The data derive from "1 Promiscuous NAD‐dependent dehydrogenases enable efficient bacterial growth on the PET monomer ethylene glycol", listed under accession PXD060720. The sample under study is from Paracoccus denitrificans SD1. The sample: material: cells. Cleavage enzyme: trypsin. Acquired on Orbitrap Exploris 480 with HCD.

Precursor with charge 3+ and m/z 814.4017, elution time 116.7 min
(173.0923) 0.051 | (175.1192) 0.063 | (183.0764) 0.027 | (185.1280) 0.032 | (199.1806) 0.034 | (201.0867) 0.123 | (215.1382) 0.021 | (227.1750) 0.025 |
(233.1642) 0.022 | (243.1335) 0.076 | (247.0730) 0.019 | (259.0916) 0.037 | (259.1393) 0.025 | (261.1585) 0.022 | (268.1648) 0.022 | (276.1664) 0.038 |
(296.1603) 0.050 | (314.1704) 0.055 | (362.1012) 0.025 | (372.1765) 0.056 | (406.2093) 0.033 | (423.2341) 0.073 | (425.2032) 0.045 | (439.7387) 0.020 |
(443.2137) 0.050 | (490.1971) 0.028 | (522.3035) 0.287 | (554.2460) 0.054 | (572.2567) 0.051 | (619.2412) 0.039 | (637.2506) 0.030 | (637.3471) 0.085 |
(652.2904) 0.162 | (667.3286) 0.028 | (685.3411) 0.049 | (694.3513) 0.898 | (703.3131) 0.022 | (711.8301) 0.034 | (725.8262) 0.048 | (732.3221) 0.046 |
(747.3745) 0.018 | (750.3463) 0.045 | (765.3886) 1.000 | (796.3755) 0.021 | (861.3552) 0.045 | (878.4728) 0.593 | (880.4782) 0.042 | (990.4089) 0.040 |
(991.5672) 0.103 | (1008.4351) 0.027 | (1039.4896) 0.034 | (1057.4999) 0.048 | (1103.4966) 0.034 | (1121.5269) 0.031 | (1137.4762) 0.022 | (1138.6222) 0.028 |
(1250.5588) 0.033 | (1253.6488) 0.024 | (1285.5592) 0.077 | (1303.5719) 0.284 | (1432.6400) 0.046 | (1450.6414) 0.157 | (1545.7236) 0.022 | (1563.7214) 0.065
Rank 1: EALEELEKDMDFLLAGDVFTR - very high
Modifications: none | Elemental formula: C108H169N25O37S | Calculated mass: 2440.1832 Da | Intensity explained: 88% | Cleavages seen: 16 of 20 | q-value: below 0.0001 | Organism: Paracoccus denitrificans
Labelled peaks: 173.0923 = a2, 175.1192 = y1, 183.0764 = b2-H2O, 185.1280 = AL internal, 199.1806 = LL-CO internal, 201.0867 = b2, 215.1382 = LE-CO internal, 227.1750 = LL internal, 233.1642 = FL-CO internal, 243.1335 = LE internal, 247.0730 = DM internal, 259.0916 = EE internal, 259.1393 = y2-NH3, 261.1585 = FL internal, 276.1664 = y2, 296.1603 = b3-H2O, 314.1704 = b3, 362.1012 = DMD internal, 372.1765 = LEE internal, 406.2093 = y3-NH3, 423.2341 = y3, 425.2032 = b4-H2O, 439.7387 = y8++, 443.2137 = b4, 490.1971 = KDMD internal, 522.3035 = y4, 554.2460 = b5-H2O, 572.2567 = b5, 652.2904 = b11++, 667.3286 = b6-H2O, 685.3411 = b6, 694.3513 = y6, 725.8262 = b12++, 747.3745 = y7-H2O, 765.3886 = y7, 796.3755 = b7-H2O, 878.4728 = y8, 1039.4896 = b9-H2O, 1057.4999 = b9, 1138.6222 = y10, 1253.6488 = y11, 1285.5592 = b11-H2O, 1303.5719 = b11, 1432.6400 = b12-H2O, 1450.6414 = b12, 1545.7236 = b13-H2O, 1563.7214 = b13